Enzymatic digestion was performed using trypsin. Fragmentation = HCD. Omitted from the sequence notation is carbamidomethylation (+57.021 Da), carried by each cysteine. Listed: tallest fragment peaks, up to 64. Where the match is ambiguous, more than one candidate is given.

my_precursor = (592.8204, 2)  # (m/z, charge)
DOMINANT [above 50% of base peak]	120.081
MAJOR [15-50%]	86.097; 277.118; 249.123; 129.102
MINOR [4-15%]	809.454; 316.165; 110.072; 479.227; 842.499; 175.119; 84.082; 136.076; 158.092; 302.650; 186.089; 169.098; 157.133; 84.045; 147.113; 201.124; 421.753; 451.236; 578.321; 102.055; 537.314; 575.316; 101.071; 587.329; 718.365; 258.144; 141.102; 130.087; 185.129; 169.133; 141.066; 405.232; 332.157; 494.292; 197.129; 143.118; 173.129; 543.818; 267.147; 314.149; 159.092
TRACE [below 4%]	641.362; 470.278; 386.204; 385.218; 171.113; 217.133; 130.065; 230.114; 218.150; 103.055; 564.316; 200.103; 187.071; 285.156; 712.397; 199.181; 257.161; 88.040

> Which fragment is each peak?
84.05 (E-H2O immonium), 84.08 (K-NH3 immonium), 86.10 (L/I immonium), 102.06 (E immonium), 120.08 (F immonium), 129.10 (y1-H2O), 130.09 (y1-NH3), 136.08 (Y immonium), 141.10 (internal PA-CO), 147.11 (y1), 157.13 (internal LA-CO), 169.10 (internal PA), 169.13 (internal VP-CO), 185.13 (internal LA), 197.13 (internal VP), 201.12 (y2-NH3), 218.15 (y2), 249.12 (a2), 277.12 (b2), 316.17 (internal PAF), 405.23 (y7++), 479.23 (internal PAFY), 494.29 (y4), 641.36 (y5), 712.40 (y6), 809.45 (y7)

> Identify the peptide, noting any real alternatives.
FEVPAFYLAK
Posterior probability: 99%

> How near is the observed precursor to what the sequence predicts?
The calculated value is m/z 592.8211, and the resulting error is -1.3 ppm.

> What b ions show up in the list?
b2.

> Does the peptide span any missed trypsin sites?
No site was missed.